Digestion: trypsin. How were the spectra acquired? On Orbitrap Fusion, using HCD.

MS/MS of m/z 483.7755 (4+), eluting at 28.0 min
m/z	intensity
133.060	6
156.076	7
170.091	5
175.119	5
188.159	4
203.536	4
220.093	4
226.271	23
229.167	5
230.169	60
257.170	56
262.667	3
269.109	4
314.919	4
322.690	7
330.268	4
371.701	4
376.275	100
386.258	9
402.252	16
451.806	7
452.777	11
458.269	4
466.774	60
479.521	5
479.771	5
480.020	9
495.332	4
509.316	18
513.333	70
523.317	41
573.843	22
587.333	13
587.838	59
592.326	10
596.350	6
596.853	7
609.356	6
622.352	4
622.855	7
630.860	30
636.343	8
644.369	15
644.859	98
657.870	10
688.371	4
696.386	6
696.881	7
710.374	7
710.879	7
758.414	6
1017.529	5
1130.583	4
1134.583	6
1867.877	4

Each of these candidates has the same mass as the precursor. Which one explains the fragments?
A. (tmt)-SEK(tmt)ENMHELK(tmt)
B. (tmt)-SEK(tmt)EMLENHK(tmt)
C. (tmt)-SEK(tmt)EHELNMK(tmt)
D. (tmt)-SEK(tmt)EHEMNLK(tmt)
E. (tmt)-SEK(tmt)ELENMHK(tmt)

Answer: E
Matches (b and y ions) = 3 for A, 6 for B, 3 for C, 3 for D and 12 for E.

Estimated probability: 0.99
What each peak is: whole tag at 230.169, y(2)^2 at 257.170, y(3)^2 at 322.690, y(1) at 376.275, b(3)^2 at 402.252, b(4)^2 at 466.774, parent-NH3^4 at 479.521, parent-NH3^4+i at 479.771, parent-NH3^4+2i at 480.020, y(2) at 513.333, b(5)^2 at 523.317, b(6)^2 at 587.838, b(7)-NH3^2 at 636.343, y(3) at 644.369, b(7)^2 at 644.859, b(8)^2 at 710.374, b(8)^2+i at 710.879, y(4) at 758.414